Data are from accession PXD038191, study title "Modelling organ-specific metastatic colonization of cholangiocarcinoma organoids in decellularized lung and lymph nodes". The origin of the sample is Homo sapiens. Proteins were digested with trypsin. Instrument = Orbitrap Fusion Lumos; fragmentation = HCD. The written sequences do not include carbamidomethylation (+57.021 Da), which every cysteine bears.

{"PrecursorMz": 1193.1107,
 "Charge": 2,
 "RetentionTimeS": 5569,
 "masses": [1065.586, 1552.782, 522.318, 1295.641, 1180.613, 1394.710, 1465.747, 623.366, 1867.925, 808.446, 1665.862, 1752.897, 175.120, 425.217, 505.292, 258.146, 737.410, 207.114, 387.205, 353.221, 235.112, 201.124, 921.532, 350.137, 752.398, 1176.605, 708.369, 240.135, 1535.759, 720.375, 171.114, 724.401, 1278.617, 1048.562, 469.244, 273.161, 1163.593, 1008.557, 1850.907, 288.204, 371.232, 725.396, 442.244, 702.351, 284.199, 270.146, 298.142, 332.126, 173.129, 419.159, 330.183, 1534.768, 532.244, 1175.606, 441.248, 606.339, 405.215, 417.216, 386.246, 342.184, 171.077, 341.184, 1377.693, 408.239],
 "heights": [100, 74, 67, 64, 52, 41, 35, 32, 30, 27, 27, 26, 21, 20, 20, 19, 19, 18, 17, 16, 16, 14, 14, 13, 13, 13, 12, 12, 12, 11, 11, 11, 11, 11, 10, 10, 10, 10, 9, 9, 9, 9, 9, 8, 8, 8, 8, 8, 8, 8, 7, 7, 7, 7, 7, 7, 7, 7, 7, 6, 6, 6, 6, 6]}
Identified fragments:
171.114  b2
173.129  internal-LS-CO
175.120  y1
201.124  internal-LS
240.135  internal-GLS-H2O
258.146  internal-GLS
284.199  b3
288.204  y2
332.126  internal-SFN(+0.98)-H2O
350.137  internal-SFN(+0.98)
353.221  b4-H2O
371.232  b4
405.215  internal-GLSF
408.239  y3-NH3
505.292  y4-NH3
522.318  y4
606.339  y5-NH3
623.366  y5
702.351  b7-H2O
737.410  y6
808.446  y7
921.532  y8
1008.557  y9
1048.562  y10-NH3
1065.586  y10
1163.593  y11-NH3
1180.613  y11
1278.617  y12-NH3
1295.641  y12
1377.693  y13-NH3
1394.710  y13
1465.747  y14
1534.768  y15-H2O
1535.759  y15-NH3
1552.782  y15
1665.862  y16
1752.897  y17
1850.907  y18-NH3
1867.925  y18
Rank 1: LGLSFN(+0.98)SISAVDN(+0.98)GSLANTPHLR
Conf.: very high, 99%
Mods: deamidation on N6 and deamidation on N13 | Formula: C103H165N29O36 | Calculated mass: 2384.1972 Da | Mass error: +4.0 ppm | Intensity explained: 78% | Cleavages seen: 20 of 22 | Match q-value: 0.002 | Protein's organism: Homo sapiens | Measured neutral mass: 2384.207 Da | Residues the ladder does not order: L1-G2, P20-H21